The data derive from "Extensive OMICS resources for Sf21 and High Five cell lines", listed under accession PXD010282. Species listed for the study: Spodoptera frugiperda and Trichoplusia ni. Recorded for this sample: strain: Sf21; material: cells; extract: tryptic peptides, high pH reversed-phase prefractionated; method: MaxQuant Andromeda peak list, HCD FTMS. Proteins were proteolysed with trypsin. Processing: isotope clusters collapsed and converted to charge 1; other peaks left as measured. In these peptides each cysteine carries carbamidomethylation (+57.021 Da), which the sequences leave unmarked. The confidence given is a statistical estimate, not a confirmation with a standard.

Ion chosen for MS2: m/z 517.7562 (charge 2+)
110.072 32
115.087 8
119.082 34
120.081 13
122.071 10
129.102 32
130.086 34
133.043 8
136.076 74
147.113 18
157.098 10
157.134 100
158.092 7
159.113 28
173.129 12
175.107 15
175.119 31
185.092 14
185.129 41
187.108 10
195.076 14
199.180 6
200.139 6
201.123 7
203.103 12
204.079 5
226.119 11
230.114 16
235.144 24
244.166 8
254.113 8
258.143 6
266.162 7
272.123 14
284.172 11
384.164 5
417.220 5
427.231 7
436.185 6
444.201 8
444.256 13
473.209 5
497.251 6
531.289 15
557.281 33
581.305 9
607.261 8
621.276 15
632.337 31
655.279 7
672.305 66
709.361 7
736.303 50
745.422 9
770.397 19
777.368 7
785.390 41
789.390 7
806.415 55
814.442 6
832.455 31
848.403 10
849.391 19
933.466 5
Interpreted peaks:
175.119  y1
159.113  a2
187.108  b2
848.403  y8
133.043  immonium C(cam)
607.261  y5
777.368  y7
158.092  y1-NH3
258.143  b3
Peptide candidates:
1. SVAGLCNSAR: 0.50
2. NNPQRDYK: 0.05
3. something unlisted: 0.45
Neutral mass: 1033.498 Da